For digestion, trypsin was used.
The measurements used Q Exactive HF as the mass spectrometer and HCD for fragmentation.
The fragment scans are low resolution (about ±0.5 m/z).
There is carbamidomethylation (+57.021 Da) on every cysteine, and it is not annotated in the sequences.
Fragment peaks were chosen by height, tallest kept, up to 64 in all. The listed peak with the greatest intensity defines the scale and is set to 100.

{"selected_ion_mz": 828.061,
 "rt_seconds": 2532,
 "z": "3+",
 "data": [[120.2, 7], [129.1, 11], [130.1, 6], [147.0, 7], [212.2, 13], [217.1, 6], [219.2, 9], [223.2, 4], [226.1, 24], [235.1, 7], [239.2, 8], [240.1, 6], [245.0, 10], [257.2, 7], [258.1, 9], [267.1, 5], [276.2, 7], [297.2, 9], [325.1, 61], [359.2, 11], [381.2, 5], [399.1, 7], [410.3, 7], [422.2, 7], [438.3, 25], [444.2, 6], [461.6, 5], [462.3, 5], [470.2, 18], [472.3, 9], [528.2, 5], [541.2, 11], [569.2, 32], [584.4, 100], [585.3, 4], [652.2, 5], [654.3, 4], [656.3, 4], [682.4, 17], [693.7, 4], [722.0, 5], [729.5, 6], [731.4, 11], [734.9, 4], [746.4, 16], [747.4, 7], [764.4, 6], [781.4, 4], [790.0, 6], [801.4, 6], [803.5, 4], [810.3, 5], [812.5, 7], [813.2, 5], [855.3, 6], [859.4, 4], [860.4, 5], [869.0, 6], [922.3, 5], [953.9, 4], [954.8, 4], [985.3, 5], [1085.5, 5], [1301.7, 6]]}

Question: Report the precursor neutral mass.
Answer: 2481.161 Da [(m/z − 1.00728) × 3].

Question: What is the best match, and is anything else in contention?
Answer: FNHEQHEYYHTHIPNIFQK
Posterior probability: 99%

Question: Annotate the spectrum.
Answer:
y1-H2O 129.1
y1 147.0
b2-NH3 245.0
y2-H2O 257.2
y2-NH3 258.1
y5²⁺ 325.1
b3-H2O 381.2
b3 399.1
y3 422.2
b4 528.2
b5 656.3
y6 746.4
y6 M+1 747.4
b12²⁺ 812.5
y7 859.4
b13²⁺ 869.0
b7 922.3
b8 1085.5

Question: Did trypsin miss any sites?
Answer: None were missed.

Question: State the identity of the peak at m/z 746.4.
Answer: That peak, m/z 746.4, is y6: the last 6 residues (PNIFQK), charge 1+.

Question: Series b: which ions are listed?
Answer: b3, b4, b5, b7, b8, b12 and b13.